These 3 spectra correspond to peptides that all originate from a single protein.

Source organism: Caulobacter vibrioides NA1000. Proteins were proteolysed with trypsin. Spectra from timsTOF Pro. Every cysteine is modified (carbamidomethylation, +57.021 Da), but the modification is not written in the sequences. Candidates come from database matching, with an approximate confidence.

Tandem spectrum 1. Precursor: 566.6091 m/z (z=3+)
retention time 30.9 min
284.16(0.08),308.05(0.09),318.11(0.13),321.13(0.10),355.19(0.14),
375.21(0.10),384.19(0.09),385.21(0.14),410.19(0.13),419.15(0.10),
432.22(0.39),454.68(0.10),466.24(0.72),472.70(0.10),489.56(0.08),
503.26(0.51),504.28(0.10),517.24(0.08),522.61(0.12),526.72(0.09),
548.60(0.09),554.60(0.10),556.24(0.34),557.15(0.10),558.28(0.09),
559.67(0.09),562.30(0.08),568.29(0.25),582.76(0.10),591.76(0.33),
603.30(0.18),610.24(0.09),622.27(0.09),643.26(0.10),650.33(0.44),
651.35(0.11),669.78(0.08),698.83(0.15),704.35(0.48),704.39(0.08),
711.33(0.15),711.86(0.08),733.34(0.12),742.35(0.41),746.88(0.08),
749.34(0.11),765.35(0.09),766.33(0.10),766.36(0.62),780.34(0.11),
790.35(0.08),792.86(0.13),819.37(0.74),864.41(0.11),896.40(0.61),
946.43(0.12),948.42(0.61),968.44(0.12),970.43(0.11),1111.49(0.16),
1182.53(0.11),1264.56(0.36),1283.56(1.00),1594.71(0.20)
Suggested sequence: LTSITAYEN[+0.9840]THGFSR
Confidence: high
Alternatives: nothing close
Identified fragments:
466.24	y4
603.30	y5
704.35	y6
819.37	y7
410.19	y7++
948.42	y8
1111.49	y9
556.24	y9++
1182.53	y10
591.76	y10++
1283.56	y11
698.83	y12++
742.35	y13++
792.86	y14++
582.76	y10-H2O++
733.34	y13-H2O++
284.16	b3-H2O

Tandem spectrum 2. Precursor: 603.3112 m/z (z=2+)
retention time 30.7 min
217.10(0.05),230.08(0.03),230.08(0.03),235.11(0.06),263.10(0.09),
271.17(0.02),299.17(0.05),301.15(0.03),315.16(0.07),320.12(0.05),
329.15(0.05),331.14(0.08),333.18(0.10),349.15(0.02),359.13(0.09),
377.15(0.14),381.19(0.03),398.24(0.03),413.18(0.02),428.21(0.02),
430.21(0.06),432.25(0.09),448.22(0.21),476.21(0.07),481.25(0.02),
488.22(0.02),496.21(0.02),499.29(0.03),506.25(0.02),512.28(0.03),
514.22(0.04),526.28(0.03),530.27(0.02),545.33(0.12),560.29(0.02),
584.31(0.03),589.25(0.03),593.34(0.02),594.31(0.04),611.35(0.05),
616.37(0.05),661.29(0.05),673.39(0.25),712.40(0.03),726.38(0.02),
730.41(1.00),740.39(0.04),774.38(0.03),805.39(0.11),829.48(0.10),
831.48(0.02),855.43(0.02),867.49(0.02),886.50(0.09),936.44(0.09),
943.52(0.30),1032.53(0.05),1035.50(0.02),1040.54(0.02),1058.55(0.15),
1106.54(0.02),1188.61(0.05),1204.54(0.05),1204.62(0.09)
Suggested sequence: FDGGVGGALVEGK
Confidence: high
Alternatives: nothing close
Identified fragments:
333.18	y3
432.25	y4
545.33	y5
616.37	y6
673.39	y7
730.41	y8
829.48	y9
886.50	y10
943.52	y11
1058.55	y12
263.10	b2
320.12	b3
377.15	b4
476.21	b5
661.29	b8
774.38	b9
315.16	y3-H2O
712.40	y8-H2O
1040.54	y12-H2O
359.13	b4-H2O
855.43	b10-H2O
235.11	a2
448.22	a5
594.31	precursor-H2O++
230.08	internal DGG
299.17	internal GGAL
329.15	internal DGGV

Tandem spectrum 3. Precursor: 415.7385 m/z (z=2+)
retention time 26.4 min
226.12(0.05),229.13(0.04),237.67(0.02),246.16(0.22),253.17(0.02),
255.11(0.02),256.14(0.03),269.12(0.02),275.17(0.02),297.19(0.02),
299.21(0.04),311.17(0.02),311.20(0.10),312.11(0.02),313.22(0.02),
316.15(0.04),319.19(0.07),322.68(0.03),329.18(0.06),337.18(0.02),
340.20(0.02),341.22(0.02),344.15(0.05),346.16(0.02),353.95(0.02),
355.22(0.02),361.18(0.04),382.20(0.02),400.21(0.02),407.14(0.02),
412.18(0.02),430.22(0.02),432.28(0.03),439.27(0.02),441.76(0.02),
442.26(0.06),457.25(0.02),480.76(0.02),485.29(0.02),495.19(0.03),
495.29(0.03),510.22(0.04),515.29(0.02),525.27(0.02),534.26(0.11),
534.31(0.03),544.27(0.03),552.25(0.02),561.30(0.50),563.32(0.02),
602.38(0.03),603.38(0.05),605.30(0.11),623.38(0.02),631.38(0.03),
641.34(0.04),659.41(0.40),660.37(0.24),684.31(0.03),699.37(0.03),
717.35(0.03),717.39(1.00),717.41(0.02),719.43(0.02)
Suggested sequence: IGVSIDAR
Confidence: high
Alternatives: nothing close
Identified fragments:
246.16	y2
361.18	y3
561.30	y5
660.37	y6
717.39	y7
344.15	y3-NH3
544.27	y5-NH3
316.15	internal SID

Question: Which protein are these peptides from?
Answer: TonB-dependent receptor (CCNA_02048, A0A0H3C9P0).

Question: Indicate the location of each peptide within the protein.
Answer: FDGGVGGALVEGK (190-202), LTSITAYENTHGFSR (318-332), IGVSIDAR (718-725).

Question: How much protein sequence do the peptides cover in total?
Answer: They cover 5% of the protein, 36 of its 726 residues.